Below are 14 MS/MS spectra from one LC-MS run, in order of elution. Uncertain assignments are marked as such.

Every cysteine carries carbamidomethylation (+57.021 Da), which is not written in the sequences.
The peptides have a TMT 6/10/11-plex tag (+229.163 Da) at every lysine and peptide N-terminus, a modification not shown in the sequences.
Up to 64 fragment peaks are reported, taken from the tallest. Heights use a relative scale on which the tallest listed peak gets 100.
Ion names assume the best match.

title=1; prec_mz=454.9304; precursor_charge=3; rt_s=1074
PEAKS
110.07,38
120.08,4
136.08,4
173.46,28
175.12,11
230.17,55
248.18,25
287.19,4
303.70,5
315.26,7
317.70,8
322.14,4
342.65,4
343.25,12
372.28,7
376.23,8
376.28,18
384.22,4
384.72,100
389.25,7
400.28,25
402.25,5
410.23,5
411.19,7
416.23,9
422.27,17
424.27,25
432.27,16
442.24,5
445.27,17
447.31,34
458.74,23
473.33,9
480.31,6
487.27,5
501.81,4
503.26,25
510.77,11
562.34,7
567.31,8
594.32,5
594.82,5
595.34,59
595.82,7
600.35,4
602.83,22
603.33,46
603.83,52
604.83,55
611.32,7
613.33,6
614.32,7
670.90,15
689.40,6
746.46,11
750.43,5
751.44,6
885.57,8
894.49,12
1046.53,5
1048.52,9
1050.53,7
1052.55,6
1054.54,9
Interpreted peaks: imm. H at 110.07; cleaved tag at 230.17; a1 at 315.26; internal ALD[Cation:Na] at 322.14; b1 at 343.25; y1 at 376.28; y5^2 at 384.72; y6^2 at 442.24; y2 at 447.31; b6^2 at 458.74; b2 at 480.31; y7^2 at 510.77; b3 at 595.34; y5-18 at 750.43
Candidates: {"LHDALDAK with a sodium ion in place of a proton (+21.982 Da); the site is not settled": "very likely"}

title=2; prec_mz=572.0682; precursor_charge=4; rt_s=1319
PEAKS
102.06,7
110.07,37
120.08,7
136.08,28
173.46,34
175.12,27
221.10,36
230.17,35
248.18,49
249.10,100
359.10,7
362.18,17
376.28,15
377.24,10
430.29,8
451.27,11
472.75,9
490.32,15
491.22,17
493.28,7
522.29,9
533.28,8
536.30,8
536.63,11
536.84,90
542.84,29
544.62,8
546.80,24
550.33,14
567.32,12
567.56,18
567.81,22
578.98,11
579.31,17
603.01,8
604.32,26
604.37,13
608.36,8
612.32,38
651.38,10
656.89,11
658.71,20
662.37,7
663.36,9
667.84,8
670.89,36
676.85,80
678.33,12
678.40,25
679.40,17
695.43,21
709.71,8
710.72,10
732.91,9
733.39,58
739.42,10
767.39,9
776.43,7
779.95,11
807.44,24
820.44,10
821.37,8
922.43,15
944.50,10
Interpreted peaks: imm. E at 102.06; imm. H at 110.07; imm. F at 120.08; imm. Y at 136.08; y1 at 175.12; cleaved tag at 230.17; b1 at 377.24; y3 at 451.27; y7^2 at 472.75; b2 at 490.32; b8^3 at 493.28; b9^3 at 536.30; b9^3 13C at 536.63; y4 at 550.33; precursor-18^4 at 567.32; precursor-17^4 at 567.56; precursor-17^4 13C at 567.81; b10^3 at 578.98; b10^3 13C at 579.31; b3 at 604.37; y8^2 at 651.38; b7-17^2 at 662.37; b7^2 at 670.89; y5 at 678.40; y9^2 at 732.91; b8^2 at 739.42; y10^2 at 776.43; y6 at 807.44; b5 at 820.44; y7 at 944.50
Candidates: {"FLNESYKHEQVYIR with an M+1 precursor": "near certain"}
Molecular formula: C100[13C]8H164N24[15N]2O28; Calculated mass: 2283.2417 Da; Bond coverage: 12 of 13

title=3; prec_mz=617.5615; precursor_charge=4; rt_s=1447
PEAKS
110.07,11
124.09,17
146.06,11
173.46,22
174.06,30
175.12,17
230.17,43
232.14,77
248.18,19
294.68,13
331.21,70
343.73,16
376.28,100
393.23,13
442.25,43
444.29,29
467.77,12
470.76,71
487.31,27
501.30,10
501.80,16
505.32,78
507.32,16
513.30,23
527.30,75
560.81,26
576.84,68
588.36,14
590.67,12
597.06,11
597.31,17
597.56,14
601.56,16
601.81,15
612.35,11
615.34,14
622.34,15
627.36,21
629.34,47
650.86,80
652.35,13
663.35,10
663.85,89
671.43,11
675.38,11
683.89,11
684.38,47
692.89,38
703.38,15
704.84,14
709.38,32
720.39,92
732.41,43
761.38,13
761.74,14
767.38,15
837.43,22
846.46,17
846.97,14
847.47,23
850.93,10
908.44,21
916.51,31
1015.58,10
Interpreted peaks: imm. H at 110.07; cleaved tag at 230.17; y1 at 376.28; b1 at 393.23; y2-18 at 487.31; y2 at 505.32; b8^2 at 576.84; y3-64 at 588.36; precursor-64^4 at 601.56; precursor-64^4 13C at 601.81; b9^2 at 627.36; y3 at 652.35; b10-18^2 at 675.38; b10^2 at 684.38; y4-64 at 703.38; b4 at 732.41; y4 at 767.38; b12^2 at 850.93; b13^2 at 908.44
Candidates: {"YPIEHGIITNW[Dioxidation]DDM[Oxidation]EK": "very likely"}
Molecular formula: C104[13C]8H169N23[15N]2O35S; Calculated mass: 2466.2143 Da; Bond coverage: 9 of 15

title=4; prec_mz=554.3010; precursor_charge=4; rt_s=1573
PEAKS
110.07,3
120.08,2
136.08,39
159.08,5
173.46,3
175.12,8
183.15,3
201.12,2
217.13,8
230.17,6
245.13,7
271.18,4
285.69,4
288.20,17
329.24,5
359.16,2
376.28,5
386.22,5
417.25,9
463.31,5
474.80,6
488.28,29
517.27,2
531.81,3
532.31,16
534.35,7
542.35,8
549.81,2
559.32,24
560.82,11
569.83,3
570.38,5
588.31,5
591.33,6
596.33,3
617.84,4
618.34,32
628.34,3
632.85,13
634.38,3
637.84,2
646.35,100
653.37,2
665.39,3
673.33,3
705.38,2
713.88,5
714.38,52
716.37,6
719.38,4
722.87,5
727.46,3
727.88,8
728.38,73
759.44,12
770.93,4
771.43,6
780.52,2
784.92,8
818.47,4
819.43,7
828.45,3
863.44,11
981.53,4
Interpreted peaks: imm. F at 120.08; imm. Y at 136.08; internal SA at 159.08; y1 at 175.12; internal IS at 201.12; cleaved tag at 230.17; y2-17 at 271.18; y2 at 288.20; b1 at 329.24; internal SAAE at 359.16; y3 at 417.25; b4^2 at 474.80; y4 at 488.28; b5^2 at 532.31; y5 at 559.32; b6^2 at 560.82; b3 at 591.33; b7^2 at 618.34; y6-18 at 628.34; b8-18^2 at 637.84; y6 at 646.35; b9-18^2 at 719.38; b9^2 at 728.38; y7 at 759.44; b10^2 at 784.92; b11-18^2 at 819.43; b11^2 at 828.45
Candidates: {"VFDKDGN[Deamidated]GYISAAELR": "near certain"}
Molecular formula: C93[13C]8H158N22[15N]2O31; Calculated mass: 2213.1734 Da; Bond coverage: 13 of 15

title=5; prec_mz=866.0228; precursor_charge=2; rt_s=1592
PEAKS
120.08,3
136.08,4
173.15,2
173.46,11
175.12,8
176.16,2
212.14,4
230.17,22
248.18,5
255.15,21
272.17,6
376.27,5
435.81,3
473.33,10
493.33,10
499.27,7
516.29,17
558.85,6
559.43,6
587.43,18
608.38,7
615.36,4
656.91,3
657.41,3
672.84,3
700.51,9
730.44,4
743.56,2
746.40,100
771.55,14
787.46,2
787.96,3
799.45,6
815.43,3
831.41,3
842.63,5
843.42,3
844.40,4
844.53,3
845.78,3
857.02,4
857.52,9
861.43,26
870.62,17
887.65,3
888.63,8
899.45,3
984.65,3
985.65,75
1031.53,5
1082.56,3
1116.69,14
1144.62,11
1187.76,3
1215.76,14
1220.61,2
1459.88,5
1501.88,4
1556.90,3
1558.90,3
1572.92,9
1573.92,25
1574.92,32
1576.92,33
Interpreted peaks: imm. F at 120.08; y1 at 175.12; cleaved tag at 230.17; y2-17 at 255.15; y2 at 272.17; b5^2 at 493.33; y4-17 at 499.27; y4 at 516.29; b6^2 at 558.85; a1 at 559.43; b1 at 587.43; b7^2 at 608.38; y5 at 615.36; b8^2 at 656.91; b8^2 13C at 657.41; b2 at 700.51; b9^2 at 730.44; a3 at 743.56; y6 at 746.40; b3 at 771.55; a4 at 842.63; y7-17 at 844.40; precursor-18^2 at 857.02; precursor-17^2 at 857.52; y7 at 861.43; b4 at 870.62; b5 at 985.65; y9 at 1031.53; b6 at 1116.69; y10 at 1144.62; a7 at 1187.76; b7 at 1215.76; b9 at 1459.88
Candidates: {"KLAVN[Deamidated]MVPFPR": "near certain"}
Molecular formula: C75[13C]8H137N17[15N]2O18S; Calculated mass: 1730.0319 Da; Bond coverage: 10 of 10

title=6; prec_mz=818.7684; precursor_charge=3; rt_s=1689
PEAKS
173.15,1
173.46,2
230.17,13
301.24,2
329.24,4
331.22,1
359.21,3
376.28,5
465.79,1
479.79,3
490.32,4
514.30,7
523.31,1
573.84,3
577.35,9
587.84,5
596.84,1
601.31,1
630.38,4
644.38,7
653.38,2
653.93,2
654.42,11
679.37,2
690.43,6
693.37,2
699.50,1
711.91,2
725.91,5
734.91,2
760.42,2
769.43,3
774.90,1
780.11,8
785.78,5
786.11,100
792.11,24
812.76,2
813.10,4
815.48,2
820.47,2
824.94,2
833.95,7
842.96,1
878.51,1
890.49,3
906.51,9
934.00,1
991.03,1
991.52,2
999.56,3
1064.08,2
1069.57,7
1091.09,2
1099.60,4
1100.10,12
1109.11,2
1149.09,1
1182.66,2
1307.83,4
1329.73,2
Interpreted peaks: cleaved tag at 230.17; a1 at 331.22; b1 at 359.21; y1 at 376.28; b5^2 at 479.79; y2 at 490.32; b6-98^2 at 514.30; y3 at 577.35; b7-98^2 at 587.84; b4 at 601.31; b8-98^2 at 644.38; y4 at 690.43; b8^2 at 693.37; b9-98^2 at 725.91; b10-98^2 at 769.43; b9^2 at 774.90; precursor-98^3 at 786.11; precursor-18^3 at 812.76; precursor-17^3 at 813.10; b11-98^2 at 833.95; y11-98^2 at 878.51; b12-98^2 at 890.49; y6 at 906.51; b13-98^2 at 934.00; b14-98^2 at 991.03; y12^2 at 991.52; y14-98^2 at 999.56; y7 at 1069.57; y8 at 1182.66; y9 at 1329.73
Candidates: {"EGGQKS[Phospho]FLYSELSNK": "near certain"}
Molecular formula: C98[13C]12H176N22[15N]3O35P; Calculated mass: 2453.2812 Da; Bond coverage: 12 of 14

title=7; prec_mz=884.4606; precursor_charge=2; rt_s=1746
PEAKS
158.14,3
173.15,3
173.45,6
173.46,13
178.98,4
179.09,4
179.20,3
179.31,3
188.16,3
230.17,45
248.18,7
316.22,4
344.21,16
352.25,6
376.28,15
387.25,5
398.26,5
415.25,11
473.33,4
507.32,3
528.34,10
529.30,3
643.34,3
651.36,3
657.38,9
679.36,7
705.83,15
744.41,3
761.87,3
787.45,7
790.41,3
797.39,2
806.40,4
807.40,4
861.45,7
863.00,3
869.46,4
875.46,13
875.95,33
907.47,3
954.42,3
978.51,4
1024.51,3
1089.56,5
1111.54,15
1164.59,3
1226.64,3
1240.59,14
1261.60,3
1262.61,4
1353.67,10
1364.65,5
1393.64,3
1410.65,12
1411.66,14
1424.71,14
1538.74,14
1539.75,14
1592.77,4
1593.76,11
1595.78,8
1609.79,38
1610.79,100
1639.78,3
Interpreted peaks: none
Candidates: unknown

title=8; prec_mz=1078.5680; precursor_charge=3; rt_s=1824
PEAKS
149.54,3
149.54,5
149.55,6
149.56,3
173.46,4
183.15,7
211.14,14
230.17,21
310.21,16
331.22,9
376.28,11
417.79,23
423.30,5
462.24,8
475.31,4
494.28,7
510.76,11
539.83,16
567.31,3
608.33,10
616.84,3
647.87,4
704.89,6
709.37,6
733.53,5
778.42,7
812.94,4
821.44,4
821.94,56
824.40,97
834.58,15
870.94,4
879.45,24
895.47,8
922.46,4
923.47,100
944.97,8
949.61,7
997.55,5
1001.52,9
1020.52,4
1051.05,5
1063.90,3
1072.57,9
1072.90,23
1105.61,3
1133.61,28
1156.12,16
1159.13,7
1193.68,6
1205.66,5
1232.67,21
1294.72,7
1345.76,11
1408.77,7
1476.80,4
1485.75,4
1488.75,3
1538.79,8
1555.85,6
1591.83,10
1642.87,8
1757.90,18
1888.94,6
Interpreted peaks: internal PL-28 at 183.15; internal PL at 211.14; cleaved tag at 230.17; internal VPL at 310.21; b1 at 331.22; y1 at 376.28; y3^2 at 417.79; internal PLVL at 423.30; y4^2 at 475.31; b2 at 494.28; y5^2 at 539.83; b3 at 608.33; y7^2 at 647.87; y8^2 at 704.89; b4 at 709.37; y2 at 733.53; y9^2 at 778.42; y10-18^2 at 812.94; y10^2 at 821.94; b5 at 824.40; y3 at 834.58; y11-17^2 at 870.94; y11^2 at 879.45; a6 at 895.47; b6 at 923.47; y12^2 at 944.97; y4 at 949.61; y13^2 at 1001.52; b7 at 1020.52; y14^2 at 1051.05; precursor-18^3 at 1072.57; precursor-17^3 at 1072.90; a8 at 1105.61; b8 at 1133.61; y16^2 at 1156.12; y6 at 1193.68; y17^2 at 1205.66; b9 at 1232.67; y7 at 1294.72; b10 at 1345.76; y8 at 1408.77; b11 at 1476.80; y9 at 1555.85; b12 at 1591.83; y10 at 1642.87; y11 at 1757.90; y12 at 1888.94
Candidates: {"TYNTDVPLVLMN[Deamidated]SFNTDEDTKK": "near certain"}
Molecular formula: C134[13C]12H232N29[15N]3O47S; Calculated mass: 3232.6782 Da; Bond coverage: 21 of 21

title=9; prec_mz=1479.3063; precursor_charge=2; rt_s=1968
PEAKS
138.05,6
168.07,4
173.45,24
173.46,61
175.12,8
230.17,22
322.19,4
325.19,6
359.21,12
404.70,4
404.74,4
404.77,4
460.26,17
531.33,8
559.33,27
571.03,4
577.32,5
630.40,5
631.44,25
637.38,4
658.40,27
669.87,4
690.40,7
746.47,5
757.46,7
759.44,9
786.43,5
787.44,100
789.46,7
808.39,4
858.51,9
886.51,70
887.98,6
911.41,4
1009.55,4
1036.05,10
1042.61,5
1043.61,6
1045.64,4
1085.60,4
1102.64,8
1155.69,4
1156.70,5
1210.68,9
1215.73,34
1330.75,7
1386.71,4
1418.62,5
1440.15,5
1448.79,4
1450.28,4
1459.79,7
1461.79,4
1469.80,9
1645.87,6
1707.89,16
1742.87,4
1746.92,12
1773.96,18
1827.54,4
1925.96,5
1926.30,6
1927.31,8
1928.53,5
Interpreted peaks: y1 at 175.12; cleaved tag at 230.17; internal VPQ at 325.19; b1 at 359.21; b2 at 460.26; a3 at 531.33; b3 at 559.33; a4 at 630.40; y3 at 631.44; b4 at 658.40; y4 at 746.47; a5 at 759.44; b5 at 787.44; a6 at 858.51; b6 at 886.51; y16^2 at 1036.05; y8 at 1102.64; b9 at 1210.68; y9 at 1215.73; y10 at 1330.75; y11 at 1459.79; precursor-18^2 at 1469.80; y12 at 1645.87; y13 at 1746.92
Candidates: {"ETVVEVPQVTWEDIGGLEDVKR with an M+1 precursor": "near certain"}
Molecular formula: C126[13C]8H216N30[15N]2O42; Calculated mass: 2955.5959 Da; Bond coverage: 15 of 21

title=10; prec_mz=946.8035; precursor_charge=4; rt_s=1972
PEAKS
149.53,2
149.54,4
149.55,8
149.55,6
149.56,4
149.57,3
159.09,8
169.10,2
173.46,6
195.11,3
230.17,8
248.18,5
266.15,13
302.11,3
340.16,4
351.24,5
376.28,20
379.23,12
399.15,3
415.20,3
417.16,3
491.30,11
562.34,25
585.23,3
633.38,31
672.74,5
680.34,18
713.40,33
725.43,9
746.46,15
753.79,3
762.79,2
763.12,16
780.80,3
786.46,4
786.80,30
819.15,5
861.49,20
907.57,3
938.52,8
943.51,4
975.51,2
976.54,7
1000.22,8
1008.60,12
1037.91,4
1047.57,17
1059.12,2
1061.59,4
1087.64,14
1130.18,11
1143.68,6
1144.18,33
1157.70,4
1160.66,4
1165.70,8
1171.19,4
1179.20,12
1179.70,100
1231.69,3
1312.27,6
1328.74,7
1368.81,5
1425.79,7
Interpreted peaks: imm. W at 159.09; internal AP at 169.10; internal PP at 195.11; cleaved tag at 230.17; internal APP at 266.15; internal WD at 302.11; y1 at 376.28; internal LAPP at 379.23; internal LWD at 415.20; y2 at 491.30; y3 at 562.34; y4 at 633.38; b12^3 at 672.74; internal PPALWD at 680.34; y11^2 at 713.40; b14^3 at 725.43; y5 at 746.46; b15^3 at 763.12; b16^3 at 786.80; b17^3 at 819.15; y6 at 861.49; b10^2 at 907.57; b12^2 at 1008.60; y7 at 1047.57; b13^2 at 1059.12; b14^2 at 1087.64; b15^2 at 1144.18; y8 at 1160.66; b16-17^2 at 1171.19; b16^2 at 1179.70; y9 at 1231.69; b19^2 at 1312.27; y10 at 1328.74; b20^2 at 1368.81; y11 at 1425.79
Candidates: {"KINELTGIKESDTGLAPPALWDLAADK with an M+1 precursor": "near certain"}
Molecular formula: C160[13C]16H288N36[15N]4O50; Calculated mass: 3782.1641 Da; Bond coverage: 16 of 26

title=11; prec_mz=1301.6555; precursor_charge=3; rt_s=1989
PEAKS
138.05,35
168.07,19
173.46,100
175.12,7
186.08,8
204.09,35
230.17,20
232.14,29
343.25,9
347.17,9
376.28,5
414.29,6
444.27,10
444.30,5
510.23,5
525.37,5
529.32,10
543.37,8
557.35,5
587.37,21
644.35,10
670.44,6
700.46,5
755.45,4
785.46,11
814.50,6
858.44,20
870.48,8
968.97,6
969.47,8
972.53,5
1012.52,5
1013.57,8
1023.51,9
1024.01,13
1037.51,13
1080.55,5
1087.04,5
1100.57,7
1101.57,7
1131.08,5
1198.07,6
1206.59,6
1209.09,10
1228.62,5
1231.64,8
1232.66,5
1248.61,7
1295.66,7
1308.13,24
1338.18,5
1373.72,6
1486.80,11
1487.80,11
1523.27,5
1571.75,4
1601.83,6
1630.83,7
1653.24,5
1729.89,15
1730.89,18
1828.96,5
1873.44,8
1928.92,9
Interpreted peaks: y1 at 175.12; cleaved tag at 230.17; b1 at 343.25; b2 at 414.29; b3 at 529.32; b4 at 644.35; b6 at 858.44; b16^2 at 968.97; b16^2 13C at 969.47; b17^2 at 1037.51; y21^2 at 1080.55; b18^2 at 1087.04; b8 at 1100.57; b8 13C at 1101.57; y22^2 at 1131.08; b9 at 1228.62; y11 at 1231.64; precursor-17^3 at 1295.66; y13 at 1373.72; y14 at 1486.80; y14 13C at 1487.80; b28-18^2 at 1571.75; y15 at 1601.83; y17 at 1729.89; y17 13C at 1730.89; y18 at 1828.96
Candidates: {"LADDVDLEQVANETHGHVGADLAALCSEAALQAIR with an M+1 precursor": "very likely"}
Molecular formula: C162[13C]4H270N47[15N]O58S; Calculated mass: 3900.9479 Da; Bond coverage: 17 of 34

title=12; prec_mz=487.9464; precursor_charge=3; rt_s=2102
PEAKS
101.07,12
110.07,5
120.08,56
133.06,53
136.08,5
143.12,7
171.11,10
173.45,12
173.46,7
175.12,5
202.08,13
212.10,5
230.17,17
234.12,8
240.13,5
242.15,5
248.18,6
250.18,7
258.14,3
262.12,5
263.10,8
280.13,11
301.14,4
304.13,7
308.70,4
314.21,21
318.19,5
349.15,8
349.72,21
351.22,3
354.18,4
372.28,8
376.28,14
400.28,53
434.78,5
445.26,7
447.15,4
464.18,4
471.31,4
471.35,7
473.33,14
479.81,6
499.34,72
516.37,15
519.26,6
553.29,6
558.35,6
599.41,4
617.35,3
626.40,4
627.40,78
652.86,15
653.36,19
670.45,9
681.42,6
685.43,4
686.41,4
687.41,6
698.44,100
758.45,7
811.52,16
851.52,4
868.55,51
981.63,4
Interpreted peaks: imm. Q at 101.07; imm. F at 120.08; y1 at 133.06; internal LG-28 at 143.12; internal LG at 171.11; internal SN at 202.08; cleaved tag at 230.17; internal GLS-18 at 240.13; internal ALG at 242.15; internal GLS at 258.14; y2-18 at 262.12; y2-17 at 263.10; y2 at 280.13; internal SNF at 349.15; a2 at 372.28; b2 at 400.28; y4-17 at 464.18; a3 at 471.35; b3 at 499.34; a4 at 599.41; b4 at 627.40; a5 at 670.45; b5-17 at 681.42; b5 at 698.44; b6 at 811.52; b7-17 at 851.52; b7 at 868.55; b8 at 981.63
Candidates: {"GLVQALGLSNFN": "near certain"}
Molecular formula: C63[13C]4H109N16[15N]O19; Calculated mass: 1460.8190 Da; Bond coverage: 9 of 11

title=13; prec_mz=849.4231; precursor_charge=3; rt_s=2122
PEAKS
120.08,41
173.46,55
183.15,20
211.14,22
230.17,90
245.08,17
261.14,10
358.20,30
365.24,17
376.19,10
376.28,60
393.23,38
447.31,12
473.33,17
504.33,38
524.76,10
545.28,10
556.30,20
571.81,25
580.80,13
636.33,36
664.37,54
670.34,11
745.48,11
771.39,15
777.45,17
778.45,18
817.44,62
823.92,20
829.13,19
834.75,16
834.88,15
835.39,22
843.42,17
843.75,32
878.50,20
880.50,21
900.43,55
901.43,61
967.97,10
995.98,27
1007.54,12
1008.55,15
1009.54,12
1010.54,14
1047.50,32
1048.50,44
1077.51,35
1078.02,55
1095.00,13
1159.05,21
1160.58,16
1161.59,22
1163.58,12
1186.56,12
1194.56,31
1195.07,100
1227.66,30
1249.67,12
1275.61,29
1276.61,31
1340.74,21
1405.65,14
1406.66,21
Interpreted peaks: imm. F at 120.08; cleaved tag at 230.17; a1 at 365.24; internal FID at 376.19; y1 at 376.28; b1 at 393.23; y2 at 504.33; b2 at 556.30; y8^2 at 636.33; y3 at 664.37; b4 at 670.34; b5 at 771.39; y4 at 777.45; y11^2 at 823.92; precursor-18^3 at 843.42; precursor-17^3 at 843.75; y5 at 878.50; b6 at 900.43; b6 13C at 901.43; y15^2 at 995.98; y6 at 1007.54; y6 13C at 1008.55; b7 at 1047.50; y16^2 at 1077.51; y16^2 13C at 1078.02; b8 at 1160.58; b8 13C at 1161.59; b9 at 1275.61; b9 13C at 1276.61
Candidates: {"YYGGTEFIDELETLCQK with a sodium ion in place of a proton (+21.982 Da) (unlocalised)": "very likely"}

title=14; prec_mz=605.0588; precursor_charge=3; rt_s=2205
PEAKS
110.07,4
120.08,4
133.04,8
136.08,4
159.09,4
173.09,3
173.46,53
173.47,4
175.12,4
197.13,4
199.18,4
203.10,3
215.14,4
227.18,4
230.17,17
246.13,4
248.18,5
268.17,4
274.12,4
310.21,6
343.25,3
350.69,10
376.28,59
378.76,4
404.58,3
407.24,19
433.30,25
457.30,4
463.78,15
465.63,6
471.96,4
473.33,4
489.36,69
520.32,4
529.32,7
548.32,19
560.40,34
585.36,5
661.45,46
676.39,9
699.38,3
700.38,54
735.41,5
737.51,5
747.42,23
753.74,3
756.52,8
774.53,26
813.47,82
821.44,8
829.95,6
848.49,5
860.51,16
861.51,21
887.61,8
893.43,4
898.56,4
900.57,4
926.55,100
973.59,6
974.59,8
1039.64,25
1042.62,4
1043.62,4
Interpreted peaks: internal TA at 173.09; internal LT-18 at 197.13; internal LL-28 at 199.18; internal LT at 215.14; internal LL at 227.18; cleaved tag at 230.17; y1 at 376.28; y5-18^2 at 378.76; b2 at 457.30; y2 at 489.36; y3 at 560.40; b3 at 585.36; y4 at 661.45; b4 at 700.38; y5-18 at 756.52; y5 at 774.53; b5 at 813.47; y6 at 887.61; a6 at 898.56; b6 at 926.55; b7 at 1039.64
Candidates: {"NLQN[Deamidated]LLILTAIK": "near certain"}
Molecular formula: C78[13C]8H151N17[15N]2O22; Calculated mass: 1812.1490 Da; Bond coverage: 10 of 11

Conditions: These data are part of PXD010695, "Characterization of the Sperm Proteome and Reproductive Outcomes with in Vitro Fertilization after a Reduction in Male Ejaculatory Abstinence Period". The sample analysed here came from Homo sapiens. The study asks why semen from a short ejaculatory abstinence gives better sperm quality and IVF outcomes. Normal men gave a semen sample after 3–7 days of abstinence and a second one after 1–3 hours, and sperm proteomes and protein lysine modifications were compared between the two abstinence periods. Sperm proteins digested with trypsin; label-free LC-MS/MS proteomics and analysis of lysine modifications (trimethyl, butyryl, propionyl, malonyl). Sample details: material: sperm from semen; clinical group: normal. Peptides were produced with trypsin as the protease. Measured on Orbitrap Fusion (HCD).